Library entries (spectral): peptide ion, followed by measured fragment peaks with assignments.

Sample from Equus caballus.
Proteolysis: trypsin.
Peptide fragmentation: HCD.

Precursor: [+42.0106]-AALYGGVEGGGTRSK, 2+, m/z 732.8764
147.114|283 = y1,
157.133|248,
171.075|285,
175.120|522,
185.092|5776 = b2,
230.077|276,
240.413|212,
249.159|339,
262.152|249,
270.181|3513 = a3,
278.115|486 = int(YGG),
298.176|7144 = b3,
301.130|1357,
331.685|224 = y7 2+,
339.165|386,
349.187|284,
352.113|252,
391.197|276 = int(LYGG),
402.180|279,
454.196|285,
461.240|1355 = b4,
502.758|444 = y11 2+,
519.268|374,
524.285|504,
534.265|934,
575.285|281 = b6,
584.292|1174 = y12 2+,
605.338|551 = y6,
645.336|350 = y7-NH3,
662.356|4014 = y7,
740.357|1395,
742.373|311,
791.401|3054 = y8,
819.411|299,
853.442|282,
854.441|377,
876.417|994,
890.467|593 = y9,
947.490|2399 = y10,
986.508|284 = y11-H2O,
987.493|508 = y11-NH3,
1004.512|10000 = y11,
1039.489|514,
1042.529|343,
1150.557|378 = y12-NH3,
1167.574|5586 = y12,
1280.661|295 = y13
Reliability: 0.99

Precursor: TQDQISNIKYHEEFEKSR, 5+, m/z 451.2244
143.118|527,
147.113|337,
157.061|332,
157.134|357,
158.093|407 = y1-NH3,
166.061|531,
173.129|10000,
175.119|2834 = y1,
181.061|478,
183.149|1316,
185.092|274,
185.129|356,
185.165|437,
187.145|2625,
197.128|411,
200.140|450,
201.123|1409,
202.082|1296,
211.145|997,
215.140|486,
223.108|1625,
226.120|281,
227.067|429,
230.114|976 = b2,
235.119|2756,
244.092|961,
246.155|450,
249.160|307,
262.152|989 = y2,
267.108|422,
282.181|397,
292.131|309,
301.129|385,
333.679|291 = y5 2+,
345.140|466 = b3,
365.185|316,
388.233|356,
390.245|602 = y3,
440.738|529,
473.199|381 = b4,
482.238|316,
484.253|980,
488.293|1436,
489.592|385,
517.282|516,
519.291|463 = y4,
527.265|405 = y12 3+,
527.770|1515,
530.273|490,
531.261|1274 = y8 2+,
531.758|1371 = y8 2+ isotope,
544.298|372,
589.342|2883,
606.303|446,
612.789|1234 = y9 2+,
619.819|317,
620.320|371,
656.342|466,
666.356|969 = y5,
676.840|1429 = y10 2+,
677.339|1450 = y10 2+ isotope,
687.389|441,
700.381|497,
717.396|2039,
733.376|328 = y11 2+,
734.373|422,
737.885|412,
790.406|359 = y12 2+,
795.402|564 = y6,
880.463|522,
924.441|1262 = y7,
967.484|454,
1054.510|754
Reliability: 0.99

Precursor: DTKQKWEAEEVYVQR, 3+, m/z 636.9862
141.102|556,
144.065|2177,
147.076|348,
147.113|754,
154.098|472,
155.082|1663,
158.092|760 = y1-NH3,
159.091|3728 = imm(W),
167.081|396,
170.045|374,
170.060|724,
171.077|340,
172.108|352,
173.093|468 = b3 2+,
173.129|769,
175.119|6812 = y1,
183.076|352 = int(EA-H2O),
183.113|353,
185.164|2520,
186.124|579,
187.089|352,
187.105|362,
187.144|1683,
189.087|2245 = a2,
195.113|503,
197.129|582,
199.072|416 = b2-H2O,
200.104|464,
201.087|1365 = int(EA),
201.123|1316 = int(EV-CO),
211.108|416 = int(EV-H2O),
212.103|453,
213.160|2593,
215.139|447,
216.099|439,
216.135|401,
217.083|551 = b2,
222.124|553,
226.118|1384,
228.134|685 = int(VQ),
229.118|394 = int(EV),
230.150|372 = int(TK),
235.144|1833 = int(VY-CO),
239.151|1774,
240.135|2058,
241.082|561 = int(EE-H2O),
244.166|698,
246.156|567,
257.161|521 = int(KQ),
259.093|747 = int(EE),
263.141|433 = int(VY),
286.150|1231 = y2-NH3,
303.177|2454 = y2,
327.164|518 = b3-H2O,
330.128|677 = int(EAE),
345.181|486 = b3,
385.220|403 = y3-NH3,
401.215|518,
402.247|3967 = y3,
427.218|421,
438.199|398,
443.238|462 = int(QKW),
455.226|668 = b4-H2O,
458.731|459 = b7 2+,
473.234|1600 = b4,
505.263|427,
548.288|463 = y4-NH3,
565.309|10000 = y4,
628.816|651,
644.318|444,
647.341|1283 = y5-NH3,
664.378|5908 = y5,
691.345|660,
775.400|749 = y6-H2O,
793.420|4773 = y6,
826.446|695,
849.424|1702,
904.453|576 = y7-H2O,
916.451|532 = b7,
922.471|3547 = y7,
923.458|2247,
948.501|542,
975.480|481 = y8-H2O,
993.497|3435 = y8,
1073.599|630,
1087.547|726,
1122.541|1774 = y9,
1308.620|1470 = y10,
1350.768|454
Reliability: 0.99

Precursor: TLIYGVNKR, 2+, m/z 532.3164
142.123|181,
143.118|767,
144.066|643,
147.113|519,
155.092|342,
158.092|349 = y1-NH3,
159.077|118,
159.091|193,
159.113|214,
167.081|100,
169.134|158,
171.113|358,
173.071|123,
173.129|364,
175.086|461,
175.119|2974 = y1,
183.149|562,
186.076|461,
187.144|10000 = a2,
199.180|384 = int(LI-CO),
201.123|137,
204.087|158,
211.144|153,
212.103|208,
215.139|4458 = b2,
218.150|116,
226.119|110,
226.154|101,
227.176|131 = int(LI),
235.120|798,
240.098|132,
240.134|124,
249.098|376,
249.160|1027 = int(IY-CO),
266.124|806,
277.155|123 = int(IY),
286.187|450 = y2-NH3,
303.214|396 = y2,
305.135|394,
328.222|348 = b3,
330.194|865,
335.134|495,
349.162|138,
367.172|512,
368.708|530 = y6 2+,
385.257|104,
402.283|164,
406.209|120,
425.251|511 = y7 2+,
448.223|177,
467.242|127,
472.264|109,
516.323|443 = y4,
533.960|206,
536.294|193,
548.286|151,
556.318|207 = y5-NH3,
573.348|3599 = y5,
626.333|129,
626.831|505,
635.345|1655,
655.275|320,
691.887|376,
712.360|131,
719.385|584 = y6-NH3,
736.410|7695 = y6,
736.891|147,
740.411|1368,
832.464|413 = y7-NH3,
849.495|4722 = y7,
985.402|117
Reliability: 0.90
Other possibilities: TLIYGNVKR (0.05)

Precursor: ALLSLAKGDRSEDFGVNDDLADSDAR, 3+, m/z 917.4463
157.133|4380 = a2,
158.092|509 = y1-NH3,
173.128|870 = int(LS-CO),
175.119|1547 = y1,
183.113|299 = int(LS-H2O),
185.128|4656 = b2,
199.180|281 = int(LL-CO),
200.140|490 = int(AK),
201.123|1058 = int(LS),
204.087|315,
227.176|250 = int(LL),
229.129|445 = y2-NH3,
230.078|304 = int(ND),
246.156|10000 = y2,
253.191|601,
254.149|721 = int(SLA-H2O),
272.159|626 = int(SLA),
296.196|920 = int(LLS-H2O),
298.211|1187 = b3,
314.207|502 = int(LLS),
325.187|327,
340.222|283,
343.200|151,
345.103|254 = int(NDD),
357.249|252 = a4,
367.233|2357 = b4-H2O,
385.245|1421 = b4,
428.288|161,
438.273|468,
448.214|3447 = y4,
456.282|300,
480.323|459 = b5-H2O,
488.211|161 = int(DRSE),
498.327|270 = b5,
545.236|167 = y5-H2O,
551.353|271 = b6-H2O,
563.242|909 = y5,
586.799|350,
634.277|1896 = y6,
660.256|670,
678.860|790 = b13 2+,
747.362|3071 = y7,
781.411|300,
788.350|527,
816.437|263,
818.369|284,
856.402|437,
859.389|808,
862.388|2322 = y8,
887.959|255,
911.442|352 = precursor-H2O 3+,
941.414|809 = y17 2+,
944.975|303 = b18 2+,
972.476|395,
977.413|1013 = y9,
1002.483|527 = b19 2+,
1018.929|151 = y19-NH3 2+,
1027.437|1703 = y19 2+,
1059.509|853,
1063.483|363,
1074.443|284 = y10-NH3,
1075.427|282,
1082.964|152 = y20-NH3 2+,
1083.478|343,
1091.471|3433 = y10,
1118.002|283 = y21-H2O 2+,
1118.489|487 = y21-NH3 2+,
1127.001|2053 = y21 2+,
1162.547|151,
1172.587|483,
1174.541|355 = y22-H2O 2+,
1183.554|809 = y22 2+,
1190.527|311 = y11,
1192.501|300,
1213.121|152,
1218.055|357 = y23-H2O 2+,
1218.559|605 = y23-NH3 2+,
1219.532|265,
1227.070|1913 = y23 2+,
1228.541|591,
1247.555|886 = y12,
1253.099|328 = b24 2+,
1263.602|154,
1275.093|289 = y24-NH3 2+,
1276.613|162,
1283.607|903 = y24 2+,
1356.723|546 = b13,
1376.663|319,
1394.620|1984 = y13,
1435.619|266,
1506.668|275,
1507.661|348,
1509.652|284 = y14,
1560.818|154 = b15,
1591.737|155,
1706.775|377,
1707.745|242,
1805.801|150,
1806.787|270,
2007.851|369
Reliability: 0.99